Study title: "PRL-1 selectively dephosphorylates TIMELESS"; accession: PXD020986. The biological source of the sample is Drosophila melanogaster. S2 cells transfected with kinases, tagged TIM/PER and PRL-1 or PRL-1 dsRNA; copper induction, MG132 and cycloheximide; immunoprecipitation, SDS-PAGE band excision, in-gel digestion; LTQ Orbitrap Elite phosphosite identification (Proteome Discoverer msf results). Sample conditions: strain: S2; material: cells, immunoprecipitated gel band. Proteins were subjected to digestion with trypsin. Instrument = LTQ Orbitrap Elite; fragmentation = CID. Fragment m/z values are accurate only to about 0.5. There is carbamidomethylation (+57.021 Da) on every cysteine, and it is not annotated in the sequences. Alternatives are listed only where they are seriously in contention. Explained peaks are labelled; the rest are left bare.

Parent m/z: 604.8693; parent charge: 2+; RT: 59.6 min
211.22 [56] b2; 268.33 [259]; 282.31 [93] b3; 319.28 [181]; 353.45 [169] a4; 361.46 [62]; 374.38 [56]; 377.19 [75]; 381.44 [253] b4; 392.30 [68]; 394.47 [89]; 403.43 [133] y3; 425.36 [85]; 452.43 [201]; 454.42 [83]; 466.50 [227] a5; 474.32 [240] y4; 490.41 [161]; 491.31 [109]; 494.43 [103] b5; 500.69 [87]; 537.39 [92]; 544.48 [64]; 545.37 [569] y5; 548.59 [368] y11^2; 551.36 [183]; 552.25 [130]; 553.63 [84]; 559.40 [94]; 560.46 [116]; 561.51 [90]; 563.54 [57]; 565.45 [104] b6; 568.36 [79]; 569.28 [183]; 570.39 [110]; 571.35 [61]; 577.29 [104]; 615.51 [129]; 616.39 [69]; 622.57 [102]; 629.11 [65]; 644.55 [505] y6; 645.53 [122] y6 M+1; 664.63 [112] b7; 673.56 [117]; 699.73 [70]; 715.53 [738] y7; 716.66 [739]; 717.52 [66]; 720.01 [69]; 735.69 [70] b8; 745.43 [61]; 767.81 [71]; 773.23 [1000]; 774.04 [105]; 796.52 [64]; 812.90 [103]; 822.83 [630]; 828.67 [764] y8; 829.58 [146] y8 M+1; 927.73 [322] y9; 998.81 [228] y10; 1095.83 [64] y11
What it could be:
1) LPAVLAVAALDR (very high)
Modifications: none
Calculated mass: 1207.7289 Da
Error: -4.0 ppm
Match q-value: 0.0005
Taxon: Drosophila melanogaster
Observed mass: 1207.724 Da
Order not shown by the fragments: L10-R12